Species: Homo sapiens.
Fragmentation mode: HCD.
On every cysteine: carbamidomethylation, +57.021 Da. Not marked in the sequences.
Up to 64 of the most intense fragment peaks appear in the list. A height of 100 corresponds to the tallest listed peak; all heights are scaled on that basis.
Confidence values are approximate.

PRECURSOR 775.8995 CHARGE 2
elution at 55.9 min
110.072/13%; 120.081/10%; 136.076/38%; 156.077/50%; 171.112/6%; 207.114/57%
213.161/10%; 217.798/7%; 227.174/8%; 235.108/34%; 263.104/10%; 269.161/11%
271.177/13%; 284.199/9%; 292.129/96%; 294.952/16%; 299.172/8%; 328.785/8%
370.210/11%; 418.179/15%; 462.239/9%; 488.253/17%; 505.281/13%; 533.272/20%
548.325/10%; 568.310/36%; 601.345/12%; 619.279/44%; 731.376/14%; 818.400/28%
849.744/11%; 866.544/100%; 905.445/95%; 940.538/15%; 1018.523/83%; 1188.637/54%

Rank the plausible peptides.
1. AYGAGLLSSYGELLH | 0.99

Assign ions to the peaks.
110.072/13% immonium H; 120.081/10% none; 136.076/38% immonium Y; 156.077/50% y1; 171.112/6% GL internal; 207.114/57% a2
213.161/10% none; 217.798/7% none; 227.174/8% LL internal; 235.108/34% b2; 263.104/10% none; 269.161/11% y2
271.177/13% none; 284.199/9% GLL internal; 292.129/96% b3; 294.952/16% none; 299.172/8% GAGL internal; 328.785/8% none
370.210/11% none; 418.179/15% none; 462.239/9% none; 488.253/17% none; 505.281/13% a6; 533.272/20% b6
548.325/10% none; 568.310/36% y5; 601.345/12% none; 619.279/44% none; 731.376/14% y6; 818.400/28% y7
849.744/11% none; 866.544/100% none; 905.445/95% y8; 940.538/15% none; 1018.523/83% y9; 1188.637/54% y11

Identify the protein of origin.
Tyrosine 3-monooxygenase (TH, P07101), residues 418 to 432.

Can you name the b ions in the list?
b2, b3 and b6.

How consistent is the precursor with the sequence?
The expected m/z is 775.8961, making the error +4.4 ppm.

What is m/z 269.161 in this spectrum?
m/z 269.161 is assigned as y2, that is, the last 2 residues (LH), charge 1+.